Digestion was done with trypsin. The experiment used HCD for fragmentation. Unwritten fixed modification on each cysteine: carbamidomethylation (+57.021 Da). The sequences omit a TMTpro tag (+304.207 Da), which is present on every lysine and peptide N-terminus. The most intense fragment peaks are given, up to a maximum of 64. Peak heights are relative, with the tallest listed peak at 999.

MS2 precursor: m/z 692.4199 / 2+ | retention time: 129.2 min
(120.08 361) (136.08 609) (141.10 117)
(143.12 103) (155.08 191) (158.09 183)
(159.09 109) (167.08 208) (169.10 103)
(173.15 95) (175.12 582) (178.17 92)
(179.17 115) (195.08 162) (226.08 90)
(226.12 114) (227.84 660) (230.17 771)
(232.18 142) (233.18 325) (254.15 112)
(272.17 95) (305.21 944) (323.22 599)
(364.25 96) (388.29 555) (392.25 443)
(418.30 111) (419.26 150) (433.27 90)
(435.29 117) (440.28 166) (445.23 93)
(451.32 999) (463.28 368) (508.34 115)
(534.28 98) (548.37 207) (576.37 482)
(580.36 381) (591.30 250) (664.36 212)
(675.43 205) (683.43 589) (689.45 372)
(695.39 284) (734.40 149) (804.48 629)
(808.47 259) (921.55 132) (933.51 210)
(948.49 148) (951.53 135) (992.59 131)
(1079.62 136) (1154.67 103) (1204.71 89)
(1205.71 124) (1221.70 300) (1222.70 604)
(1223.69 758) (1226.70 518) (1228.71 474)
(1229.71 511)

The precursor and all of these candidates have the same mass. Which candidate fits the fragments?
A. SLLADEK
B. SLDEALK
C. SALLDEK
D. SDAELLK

C fits best.

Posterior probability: 99%
Fragment annotation: 305.21 is whole tag | 364.25 is a1 | 392.25 is b1 | 435.29 is a2 | 451.32 is y1 | 463.28 is b2 | 548.37 is a3 | 576.37 is b3 | 580.36 is y2 | 689.45 is b4 | 695.39 is y3 | 804.48 is b5 | 808.47 is y4 | 921.55 is y5 | 933.51 is b6 | 992.59 is y6